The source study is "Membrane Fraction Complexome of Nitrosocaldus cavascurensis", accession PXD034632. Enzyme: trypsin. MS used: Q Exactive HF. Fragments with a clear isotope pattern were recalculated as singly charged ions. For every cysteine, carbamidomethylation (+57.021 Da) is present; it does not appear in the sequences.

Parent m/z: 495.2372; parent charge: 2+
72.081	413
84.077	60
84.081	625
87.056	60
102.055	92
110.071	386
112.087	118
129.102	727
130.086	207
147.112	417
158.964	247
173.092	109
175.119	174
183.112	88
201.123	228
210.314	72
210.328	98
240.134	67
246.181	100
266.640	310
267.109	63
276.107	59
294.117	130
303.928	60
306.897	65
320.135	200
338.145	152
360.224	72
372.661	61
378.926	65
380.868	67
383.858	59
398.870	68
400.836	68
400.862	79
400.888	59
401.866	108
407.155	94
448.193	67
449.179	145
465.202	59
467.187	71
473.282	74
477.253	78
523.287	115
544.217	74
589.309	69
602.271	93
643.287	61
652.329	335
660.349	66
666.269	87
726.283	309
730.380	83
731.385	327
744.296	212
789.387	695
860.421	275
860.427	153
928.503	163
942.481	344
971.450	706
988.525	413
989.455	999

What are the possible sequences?
EAHEYNVK, probability 99%

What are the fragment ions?
y1 at 147.112, y2 at 246.181, y3 at 360.224, y4 at 523.287, y5 at 652.329, y6 at 789.387, y7 at 860.427, b3 at 338.145, b4 at 467.187, b6 at 744.296, y1-H2O at 129.102, y1-NH3 at 130.086, b3-H2O at 320.135, b4-H2O at 449.179, b6-H2O at 726.283, a1 at 102.055, a2 at 173.092, EYN internal at 407.155, HEYN internal at 544.217, imm(V) at 72.081, imm(K-NH3) at 84.081, imm(N) at 87.056, imm(H) at 110.071

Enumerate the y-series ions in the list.
y1, y2, y3, y4, y5, y6 and y7.